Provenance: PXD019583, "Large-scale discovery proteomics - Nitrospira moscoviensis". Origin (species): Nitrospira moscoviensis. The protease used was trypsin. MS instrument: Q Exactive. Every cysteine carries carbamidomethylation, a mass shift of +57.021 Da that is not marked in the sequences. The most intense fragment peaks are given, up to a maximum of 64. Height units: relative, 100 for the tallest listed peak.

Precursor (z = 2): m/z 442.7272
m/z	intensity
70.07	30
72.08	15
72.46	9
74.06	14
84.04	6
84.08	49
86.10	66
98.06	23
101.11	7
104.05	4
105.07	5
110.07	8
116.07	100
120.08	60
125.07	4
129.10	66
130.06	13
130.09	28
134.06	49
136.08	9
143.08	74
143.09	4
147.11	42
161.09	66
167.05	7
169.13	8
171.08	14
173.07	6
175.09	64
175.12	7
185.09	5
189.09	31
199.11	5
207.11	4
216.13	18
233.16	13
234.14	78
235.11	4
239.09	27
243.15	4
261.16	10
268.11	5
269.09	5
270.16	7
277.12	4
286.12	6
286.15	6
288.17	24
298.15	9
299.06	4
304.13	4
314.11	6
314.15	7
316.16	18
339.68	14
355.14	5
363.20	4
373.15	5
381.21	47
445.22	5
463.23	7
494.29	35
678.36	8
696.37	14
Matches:
- IFNEFSK: 90%
Matched intensity: 38%; Cleavages seen: 4 of 6; Taxon: Nitrospira moscoviensis; Precursor neutral mass: 883.440 Da; Order not shown by the fragments: I1-F2, N3-E4
Peaks accounted for: 84.04 (Imm-E-H2O), 84.08 (Imm-K-NH3), 86.10 (Imm-L/I), 101.11 (Imm-K), 120.08 (Imm-F), 129.10 (y1-H2O), 130.09 (y1-NH3), 147.11 (y1), 216.13 (y2-H2O), 233.16 (a2), 234.14 (y2), 243.15 (b2-H2O), 261.16 (b2), 363.20 (y3-H2O), 381.21 (y3)